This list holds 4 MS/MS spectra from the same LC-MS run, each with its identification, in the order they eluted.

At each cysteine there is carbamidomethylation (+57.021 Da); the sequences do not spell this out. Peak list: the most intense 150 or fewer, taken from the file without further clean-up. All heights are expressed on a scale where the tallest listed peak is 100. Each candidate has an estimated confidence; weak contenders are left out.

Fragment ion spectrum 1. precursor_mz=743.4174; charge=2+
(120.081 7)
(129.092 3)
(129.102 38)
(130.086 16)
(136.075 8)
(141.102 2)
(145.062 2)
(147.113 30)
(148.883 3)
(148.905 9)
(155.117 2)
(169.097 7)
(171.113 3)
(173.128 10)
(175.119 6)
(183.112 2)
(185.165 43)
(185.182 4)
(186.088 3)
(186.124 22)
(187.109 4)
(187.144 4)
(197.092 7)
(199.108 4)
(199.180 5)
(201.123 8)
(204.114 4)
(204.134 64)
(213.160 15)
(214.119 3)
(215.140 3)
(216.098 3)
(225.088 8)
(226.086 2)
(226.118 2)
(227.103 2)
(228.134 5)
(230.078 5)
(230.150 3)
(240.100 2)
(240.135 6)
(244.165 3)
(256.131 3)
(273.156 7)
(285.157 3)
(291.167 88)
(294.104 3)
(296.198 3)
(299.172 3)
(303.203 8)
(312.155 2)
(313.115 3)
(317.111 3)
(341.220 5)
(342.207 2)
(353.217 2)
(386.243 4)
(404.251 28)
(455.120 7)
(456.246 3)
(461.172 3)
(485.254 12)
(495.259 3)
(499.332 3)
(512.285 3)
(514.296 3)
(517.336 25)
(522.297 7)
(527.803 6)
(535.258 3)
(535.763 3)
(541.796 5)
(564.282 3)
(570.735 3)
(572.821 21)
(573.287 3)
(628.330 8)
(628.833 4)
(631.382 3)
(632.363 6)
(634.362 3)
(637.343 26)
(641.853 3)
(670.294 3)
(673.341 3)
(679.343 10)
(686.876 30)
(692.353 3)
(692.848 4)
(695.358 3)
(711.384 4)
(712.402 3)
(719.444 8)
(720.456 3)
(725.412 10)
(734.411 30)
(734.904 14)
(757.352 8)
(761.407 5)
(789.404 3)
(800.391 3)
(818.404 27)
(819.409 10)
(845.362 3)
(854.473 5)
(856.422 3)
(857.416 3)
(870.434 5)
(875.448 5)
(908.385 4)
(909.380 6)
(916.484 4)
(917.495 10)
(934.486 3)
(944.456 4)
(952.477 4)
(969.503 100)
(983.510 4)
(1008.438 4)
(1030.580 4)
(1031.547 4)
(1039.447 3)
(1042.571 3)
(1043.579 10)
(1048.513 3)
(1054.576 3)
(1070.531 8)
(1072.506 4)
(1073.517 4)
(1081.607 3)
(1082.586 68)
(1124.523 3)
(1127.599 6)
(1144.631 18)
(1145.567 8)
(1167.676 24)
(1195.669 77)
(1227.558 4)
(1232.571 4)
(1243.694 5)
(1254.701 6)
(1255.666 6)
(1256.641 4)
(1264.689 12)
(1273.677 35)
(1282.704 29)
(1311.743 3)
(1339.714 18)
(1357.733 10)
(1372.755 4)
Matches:
- IVENLREDILSGK [99%]
Monoisotopic mass: 1484.8199 Da
Error: +0.3 ppm
Backbone bonds with an ion: 11 of 12
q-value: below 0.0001
Protein match: SRP54-type proteins GTP-binding domain-containing protein (KIW84_045153, A0A9D5ARC7)
Interpreted peaks: 147.113 y1, 204.134 y2, 291.167 y3, 404.251 y4, 517.336 y5, 632.363 y6, 761.407 y7, 1030.580 y9, 1144.631 y10, 572.821 y10++, 1273.677 y11, 637.343 y11++, 1372.755 y12, 686.876 y12++, 213.160 b2, 342.207 b3, 456.246 b4, 854.473 b7, 969.503 b8, 485.254 b8++, 1082.586 b9, 541.796 b9++, 1195.669 b10, 1282.704 b11, 641.853 b11++, 1339.714 b12, 129.102 y1-H2O, 130.086 y1-NH3, 186.124 y2-H2O, 187.109 y2-NH3, 273.156 y3-H2O, 386.243 y4-H2O, 1127.599 y10-NH3, 1255.666 y11-H2O, 1256.641 y11-NH3, 628.330 y11-H2O++, 952.477 b8-NH3, 1264.689 b11-H2O, 185.165 a2, 1167.676 a10, 1254.701 a11, 734.411 parent-H2O++, 145.062 int(SG), 173.128 int(LS-CO), 183.112 int(LS-H2O), 201.123 int(LS), 228.134 int(NL), 628.833 y11-H2O++ isotope

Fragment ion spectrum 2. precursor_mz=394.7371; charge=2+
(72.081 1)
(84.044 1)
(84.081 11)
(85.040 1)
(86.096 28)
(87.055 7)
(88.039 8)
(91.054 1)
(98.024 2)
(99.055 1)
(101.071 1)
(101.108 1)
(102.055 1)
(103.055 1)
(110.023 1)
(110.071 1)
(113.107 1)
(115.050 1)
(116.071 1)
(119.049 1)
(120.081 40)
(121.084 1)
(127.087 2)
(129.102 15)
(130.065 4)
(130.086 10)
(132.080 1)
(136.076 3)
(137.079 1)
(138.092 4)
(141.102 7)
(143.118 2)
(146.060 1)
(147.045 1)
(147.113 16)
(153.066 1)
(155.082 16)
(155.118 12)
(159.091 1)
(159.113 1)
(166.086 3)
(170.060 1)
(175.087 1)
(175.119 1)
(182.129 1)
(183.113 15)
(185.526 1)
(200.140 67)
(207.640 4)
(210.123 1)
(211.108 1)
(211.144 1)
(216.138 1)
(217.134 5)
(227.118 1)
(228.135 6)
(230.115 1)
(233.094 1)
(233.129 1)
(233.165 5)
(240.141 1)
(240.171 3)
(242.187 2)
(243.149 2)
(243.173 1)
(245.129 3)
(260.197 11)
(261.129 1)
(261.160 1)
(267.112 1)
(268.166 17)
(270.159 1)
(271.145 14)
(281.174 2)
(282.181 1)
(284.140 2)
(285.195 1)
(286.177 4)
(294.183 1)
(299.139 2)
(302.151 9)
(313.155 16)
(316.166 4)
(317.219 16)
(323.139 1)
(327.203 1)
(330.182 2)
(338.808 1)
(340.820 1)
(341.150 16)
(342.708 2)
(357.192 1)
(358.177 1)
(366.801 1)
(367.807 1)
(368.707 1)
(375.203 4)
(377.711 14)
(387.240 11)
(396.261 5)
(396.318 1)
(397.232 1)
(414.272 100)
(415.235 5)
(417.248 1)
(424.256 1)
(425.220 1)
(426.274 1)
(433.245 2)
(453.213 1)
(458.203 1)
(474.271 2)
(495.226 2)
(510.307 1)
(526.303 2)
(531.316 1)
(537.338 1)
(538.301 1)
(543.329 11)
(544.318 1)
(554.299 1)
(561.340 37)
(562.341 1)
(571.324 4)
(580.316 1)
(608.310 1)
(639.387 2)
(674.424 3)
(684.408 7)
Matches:
- NLFPGLK [99%]
Monoisotopic mass: 787.4592 Da
Error: +0.5 ppm
Backbone bonds with an ion: 6 of 6
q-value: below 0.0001
Protein match: prolycopene isomerase (KIW84_062501, A0A9D4W8L5)
Interpreted peaks: 147.113 y1, 260.197 y2, 317.219 y3, 414.272 y4, 207.640 y4++, 561.340 y5, 281.174 y5++, 674.424 y6, 228.135 b2, 375.203 b3, 129.102 y1-H2O, 130.086 y1-NH3, 242.187 y2-H2O, 243.173 y2-NH3, 396.261 y4-H2O, 544.318 y5-NH3, 210.123 b2-H2O, 211.108 b2-NH3, 357.192 b3-H2O, 358.177 b3-NH3, 87.055 a1, 200.140 a2, 127.087 int(PG-CO), 155.082 int(PG), 217.134 int(FP-CO), 233.165 int(LF-CO), 245.129 int(FP), 261.160 int(LF), 268.166 int(PGL), 302.151 int(FPG), 415.235 int(LFPG), 84.081 K-NH3 immonium, 86.096 L/I immonium, 101.108 K immonium, 120.081 F immonium, 121.084 F immonium isotope, 562.341 y5 isotope

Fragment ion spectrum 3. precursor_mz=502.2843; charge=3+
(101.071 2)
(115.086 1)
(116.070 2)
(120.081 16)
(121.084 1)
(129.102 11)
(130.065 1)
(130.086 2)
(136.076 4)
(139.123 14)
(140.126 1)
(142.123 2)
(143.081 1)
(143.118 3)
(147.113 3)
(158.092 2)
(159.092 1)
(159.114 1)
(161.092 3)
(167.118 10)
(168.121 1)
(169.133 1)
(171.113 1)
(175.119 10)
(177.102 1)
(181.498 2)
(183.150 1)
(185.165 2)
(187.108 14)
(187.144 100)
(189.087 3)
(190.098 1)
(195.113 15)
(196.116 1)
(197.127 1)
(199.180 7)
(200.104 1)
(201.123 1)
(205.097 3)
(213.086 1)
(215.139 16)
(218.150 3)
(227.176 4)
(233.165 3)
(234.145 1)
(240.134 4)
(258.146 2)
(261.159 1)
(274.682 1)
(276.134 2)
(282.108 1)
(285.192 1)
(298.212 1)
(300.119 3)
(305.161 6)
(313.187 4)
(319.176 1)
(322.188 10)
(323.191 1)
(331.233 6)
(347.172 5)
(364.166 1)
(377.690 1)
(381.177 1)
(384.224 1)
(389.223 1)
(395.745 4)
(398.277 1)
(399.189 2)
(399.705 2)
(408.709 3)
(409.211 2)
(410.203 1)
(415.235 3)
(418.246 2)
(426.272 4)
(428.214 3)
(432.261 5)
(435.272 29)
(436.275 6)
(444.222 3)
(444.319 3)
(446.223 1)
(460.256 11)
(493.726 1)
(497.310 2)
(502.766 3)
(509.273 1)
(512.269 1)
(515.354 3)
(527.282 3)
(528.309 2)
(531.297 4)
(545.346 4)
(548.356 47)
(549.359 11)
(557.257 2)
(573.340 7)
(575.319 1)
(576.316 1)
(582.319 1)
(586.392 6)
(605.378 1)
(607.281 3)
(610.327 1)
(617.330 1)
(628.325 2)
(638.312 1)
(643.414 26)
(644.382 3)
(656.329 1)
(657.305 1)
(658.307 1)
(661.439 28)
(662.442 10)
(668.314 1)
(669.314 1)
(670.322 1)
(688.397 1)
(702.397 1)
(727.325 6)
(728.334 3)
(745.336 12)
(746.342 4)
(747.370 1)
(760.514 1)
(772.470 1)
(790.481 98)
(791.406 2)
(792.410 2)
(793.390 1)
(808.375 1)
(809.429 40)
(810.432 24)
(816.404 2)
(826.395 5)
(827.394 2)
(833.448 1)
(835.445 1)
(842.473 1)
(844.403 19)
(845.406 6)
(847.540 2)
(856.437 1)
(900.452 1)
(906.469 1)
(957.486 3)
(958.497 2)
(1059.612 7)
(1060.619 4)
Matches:
- TSEKPDSVILIFR [99%]
Monoisotopic mass: 1503.8297 Da
Error: +0.9 ppm
Backbone bonds with an ion: 10 of 12
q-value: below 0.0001
Protein match: mTERF protein (KIW84_014277, A0A9D5BMJ9)
Interpreted peaks: 175.119 y1, 322.188 y2, 435.272 y3, 548.356 y4, 274.682 y4++, 661.439 y5, 760.514 y6, 847.540 y7, 1059.612 y9, 702.397 y12++, 189.087 b2, 446.223 b4, 658.307 b6, 745.336 b7, 844.403 b8, 957.486 b9, 158.092 y1-NH3, 305.161 y2-NH3, 418.246 y3-NH3, 300.119 b3-H2O, 428.214 b4-H2O, 727.325 b7-H2O, 364.166 b7-H2O++, 826.395 b8-H2O, 527.282 b10-NH3++, 161.092 a2, 816.404 a8, 399.189 int(PDSV), 512.269 int(PDSVI), 120.081 F immonium, 121.084 F immonium isotope, 323.191 y2 isotope, 436.275 y3 isotope, 549.359 y4 isotope, 662.442 y5 isotope, 728.334 b7-H2O isotope, 746.342 b7 isotope, 827.394 b8-H2O isotope, 845.406 b8 isotope, 958.497 b9 isotope, 1060.619 y9 isotope
Another precursor seems to contribute: TIFGAALIAK [z=2] - 147.113 y1, 215.139 b2, 218.150 y2, 331.233 y3, 444.319 y4, 515.354 y5, 586.392 y6, 643.414 y7, 790.481 y8

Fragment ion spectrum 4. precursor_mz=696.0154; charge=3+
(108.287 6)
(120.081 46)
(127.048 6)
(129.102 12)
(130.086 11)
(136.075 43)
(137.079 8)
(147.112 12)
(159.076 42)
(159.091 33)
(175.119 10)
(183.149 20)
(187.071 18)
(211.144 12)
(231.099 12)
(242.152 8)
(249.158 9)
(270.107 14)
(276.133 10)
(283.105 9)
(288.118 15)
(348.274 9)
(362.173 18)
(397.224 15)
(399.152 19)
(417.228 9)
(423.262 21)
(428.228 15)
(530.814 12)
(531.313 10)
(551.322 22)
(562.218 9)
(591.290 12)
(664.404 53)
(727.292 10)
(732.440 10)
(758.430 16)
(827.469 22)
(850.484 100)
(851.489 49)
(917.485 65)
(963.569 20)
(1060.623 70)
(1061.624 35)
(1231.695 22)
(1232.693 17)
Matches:
- DATEYFQGNPLWLQYIK [99%]
Monoisotopic mass: 2085.0207 Da
Error: +1.7 ppm
Backbone bonds with an ion: 11 of 16
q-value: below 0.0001
Protein match: Small ribosomal subunit protein uS9c (KIW84_060255, A0A9D4W0X8)
Interpreted peaks: 147.112 y1, 423.262 y3, 551.322 y4, 664.404 y5, 850.484 y6, 963.569 y7, 1060.623 y8, 530.814 y8++, 1231.695 y10, 187.071 b2, 288.118 b3, 727.292 b6, 129.102 y1-H2O, 130.086 y1-NH3, 417.228 y6-NH3++, 270.107 b3-H2O, 399.152 b4-H2O, 562.218 b5-H2O, 159.076 a2, 183.149 int(PL-CO), 211.144 int(PL), 231.099 int(TE), 242.152 int(LQ), 276.133 int(FQ), 397.224 int(PLW), 428.228 int(WLQ), 591.290 int(WLQY), 120.081 F immonium, 136.075 Y immonium, 159.091 W immonium, 137.079 Y immonium isotope, 531.313 y8++ isotope, 851.489 y6 isotope, 1061.624 y8 isotope, 1232.693 y10 isotope

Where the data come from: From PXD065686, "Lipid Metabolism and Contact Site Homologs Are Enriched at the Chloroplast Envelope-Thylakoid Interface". Organism of origin: Lathyrus oleraceus. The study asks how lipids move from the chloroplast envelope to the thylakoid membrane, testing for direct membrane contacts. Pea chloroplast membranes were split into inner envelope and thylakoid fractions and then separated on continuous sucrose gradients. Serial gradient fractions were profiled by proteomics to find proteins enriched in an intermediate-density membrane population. Experimental condition: material: chloroplast membrane fraction; extract: sucrose gradient membrane fraction, in-gel tryptic digest. Digestion protease: trypsin. The mass spectrometer used for acquisition was Orbitrap Eclipse.